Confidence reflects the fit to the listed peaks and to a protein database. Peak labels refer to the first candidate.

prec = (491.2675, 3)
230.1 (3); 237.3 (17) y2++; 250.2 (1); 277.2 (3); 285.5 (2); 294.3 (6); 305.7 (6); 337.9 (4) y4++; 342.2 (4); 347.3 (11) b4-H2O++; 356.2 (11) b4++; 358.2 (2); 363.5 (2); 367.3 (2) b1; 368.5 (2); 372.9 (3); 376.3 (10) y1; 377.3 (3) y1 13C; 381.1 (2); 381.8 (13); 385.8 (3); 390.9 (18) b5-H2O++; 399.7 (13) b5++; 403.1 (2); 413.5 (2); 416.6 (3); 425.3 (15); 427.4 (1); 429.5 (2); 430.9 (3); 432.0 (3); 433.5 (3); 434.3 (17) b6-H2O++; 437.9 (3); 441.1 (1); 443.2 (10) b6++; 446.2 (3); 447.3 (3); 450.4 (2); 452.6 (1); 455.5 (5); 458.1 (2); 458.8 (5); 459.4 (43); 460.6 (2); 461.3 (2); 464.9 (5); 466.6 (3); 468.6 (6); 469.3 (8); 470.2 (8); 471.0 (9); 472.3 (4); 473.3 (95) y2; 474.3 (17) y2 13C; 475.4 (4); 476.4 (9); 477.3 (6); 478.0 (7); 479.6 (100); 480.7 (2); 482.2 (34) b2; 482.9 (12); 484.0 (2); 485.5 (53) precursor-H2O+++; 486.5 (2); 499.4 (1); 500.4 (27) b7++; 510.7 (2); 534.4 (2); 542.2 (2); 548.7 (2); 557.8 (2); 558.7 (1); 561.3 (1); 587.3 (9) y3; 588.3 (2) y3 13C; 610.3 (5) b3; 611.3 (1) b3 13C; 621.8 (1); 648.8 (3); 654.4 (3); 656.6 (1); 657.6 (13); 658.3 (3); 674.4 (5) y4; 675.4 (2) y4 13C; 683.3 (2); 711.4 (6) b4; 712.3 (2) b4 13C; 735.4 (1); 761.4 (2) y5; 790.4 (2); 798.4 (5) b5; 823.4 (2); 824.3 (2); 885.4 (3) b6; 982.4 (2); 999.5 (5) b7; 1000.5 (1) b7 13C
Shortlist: {"[TMT6plex]-HDQTSSNPK[TMT6plex]": "99%"}
Mods: a TMT 6/10/11-plex tag on the N-terminus and a TMT 6/10/11-plex tag on K9; Bonds covered: 8 of 8; Protein match: Tricarboxylate transport protein, mitochondrial (Slc25a1, P32089); Location: 152-160; Organism: Rattus norvegicus; Specificity: one end was not made by the enzyme

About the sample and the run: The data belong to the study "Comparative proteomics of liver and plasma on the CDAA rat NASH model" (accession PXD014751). The sample material stems from Rattus norvegicus. Sample conditions: strain: Han Wistar (RjHan:WI); time: 12 weeks on diet; diet: CDAA and CSAA animals mixed in one TMT plex. Proteins were cut into peptides with trypsin. MS/MS on Orbitrap Fusion Lumos, fragmentation by CID. Expect fragment mass errors of up to 0.5 m/z.